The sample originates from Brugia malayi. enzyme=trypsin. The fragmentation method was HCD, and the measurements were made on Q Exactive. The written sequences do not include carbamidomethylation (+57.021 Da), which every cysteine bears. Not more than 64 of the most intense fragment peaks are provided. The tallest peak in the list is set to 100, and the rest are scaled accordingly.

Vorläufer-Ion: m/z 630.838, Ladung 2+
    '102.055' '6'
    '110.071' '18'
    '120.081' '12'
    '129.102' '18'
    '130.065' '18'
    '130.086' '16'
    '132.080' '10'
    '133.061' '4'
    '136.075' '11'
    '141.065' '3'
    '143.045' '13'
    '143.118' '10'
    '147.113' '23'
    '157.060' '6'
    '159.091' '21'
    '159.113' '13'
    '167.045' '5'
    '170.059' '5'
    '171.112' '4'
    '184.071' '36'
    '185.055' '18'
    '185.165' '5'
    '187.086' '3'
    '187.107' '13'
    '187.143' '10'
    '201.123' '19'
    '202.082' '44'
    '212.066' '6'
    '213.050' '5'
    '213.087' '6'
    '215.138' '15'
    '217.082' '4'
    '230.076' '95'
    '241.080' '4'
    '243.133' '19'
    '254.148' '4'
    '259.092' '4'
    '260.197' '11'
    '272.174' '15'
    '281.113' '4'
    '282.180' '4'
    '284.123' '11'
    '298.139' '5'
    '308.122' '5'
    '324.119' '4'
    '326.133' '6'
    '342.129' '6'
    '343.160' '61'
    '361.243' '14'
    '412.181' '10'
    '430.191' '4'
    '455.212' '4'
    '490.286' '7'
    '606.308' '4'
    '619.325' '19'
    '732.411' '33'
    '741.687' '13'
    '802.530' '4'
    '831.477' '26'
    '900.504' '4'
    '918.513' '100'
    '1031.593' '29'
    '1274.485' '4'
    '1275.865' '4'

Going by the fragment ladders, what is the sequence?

A precursor at m/z 630.838 with charge 2+ means a neutral mass of 1259.661 Da.

Stepping through the y ions from the C-terminus, beginning from water plus a proton (19.018):
y1 147.113: +128.095 = K
y2 260.197: +113.084 = L/I
y3 361.243: +101.046 = T
y4 490.286: +129.043 = E
y5 619.325: +129.039 = E
y6 732.411: +113.086 = L/I
y7 831.477: +99.066 = V
y8 918.513: +87.036 = S
y9 1031.593: +113.080 = L/I
MH+ exceeds the last y ion by 229.08, corresponding to tentatively D + N, order unknown

b series | from N-terminus | start H+ (1.007):
b2 230.076: +229.069 = tentatively D + N, order unknown
b3 343.160: +113.084 = L/I
b4 430.191: +87.031 = S

The steps fix {229.069}LSVLEETLK, where a mass stands for residues that they leave open. Read L as L or I.

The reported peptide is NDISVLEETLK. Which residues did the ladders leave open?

Gap 229.069 -> ND (229.070)
Peptide mass: 1259.661 Da (calculated).

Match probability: 99%
Peak labels:
- 102.055: imm(E)
- 129.102: y1-H2O
- 130.086: y1-NH3
- 147.113: y1
- 159.113: internal SV-CO
- 187.107: internal SV
- 187.143: internal TL-CO
- 201.123: internal IS
- 202.082: a2
- 212.066: b2-H2O
- 213.050: b2-NH3
- 215.138: internal TL
- 230.076: b2
- 241.080: internal EE-H2O
- 243.133: internal LE
- 259.092: internal EE
- 260.197: y2
- 326.133: b3-NH3
- 343.160: b3
- 361.243: y3
- 412.181: b4-H2O
- 430.191: b4
- 490.286: y4
- 619.325: y5
- 732.411: y6
- 831.477: y7
- 900.504: y8-H2O
- 918.513: y8
- 1031.593: y9